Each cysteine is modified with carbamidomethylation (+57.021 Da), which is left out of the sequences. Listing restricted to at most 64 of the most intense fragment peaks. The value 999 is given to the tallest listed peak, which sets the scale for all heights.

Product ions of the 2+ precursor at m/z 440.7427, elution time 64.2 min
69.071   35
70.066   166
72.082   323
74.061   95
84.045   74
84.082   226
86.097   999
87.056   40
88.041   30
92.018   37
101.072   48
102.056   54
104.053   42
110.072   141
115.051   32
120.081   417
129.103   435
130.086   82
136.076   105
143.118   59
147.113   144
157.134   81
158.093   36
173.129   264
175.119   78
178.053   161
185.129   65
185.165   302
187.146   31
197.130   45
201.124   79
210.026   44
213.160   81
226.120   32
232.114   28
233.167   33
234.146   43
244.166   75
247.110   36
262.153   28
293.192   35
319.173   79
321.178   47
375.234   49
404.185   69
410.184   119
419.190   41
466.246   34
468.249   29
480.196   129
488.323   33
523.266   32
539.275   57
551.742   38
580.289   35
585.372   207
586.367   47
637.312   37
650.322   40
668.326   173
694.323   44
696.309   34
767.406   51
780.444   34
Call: IVEAFSSK
Chance of being right: 99%
Other contenders: none close
Modified residues: none | Chemical formula: C40H65N9O13 | Intensity explained: 52% | Bonds covered: 5 of 7 | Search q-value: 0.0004 | Source protein: ARF guanine-nucleotide exchange factor 1 (GEA1, P47102) | Protein positions: 643-650 | Observed mass: 879.471 Da
Fragment ions: 72.082 [Imm-V], 84.045 [Imm-E-H2O], 84.082 [Imm-K-NH3], 86.097 [Imm-L/I], 102.056 [Imm-E], 120.081 [Imm-F], 129.103 [y1-H2O], 130.086 [y1-NH3], 147.113 [y1], 185.165 [a2], 213.160 [b2], 234.146 [y2], 321.178 [y3], 468.249 [y4], 650.322 [y6-H2O], 668.326 [y6]
Further peaks fit a co-eluting peptide: HGGGGGGFGGGGFGSR (3+, m/z 440.87): 175.119 [y1], 262.153 [y2], 319.173 [y3], 466.246 [y4], 480.196 [b7], 523.266 [y5], 580.289 [y6], 637.312 [y7]

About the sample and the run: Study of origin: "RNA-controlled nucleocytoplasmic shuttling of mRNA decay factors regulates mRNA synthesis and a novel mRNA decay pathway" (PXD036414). The sample analysed here came from Saccharomyces cerevisiae. Experimental condition: treatment: anti-FLAG pull-down (bait Xrn1-FLAG); extract: SDS-PAGE in-gel tryptic digest. Digestion of the proteins employed trypsin. The fragmentation method was HCD, and the measurements were made on Q Exactive.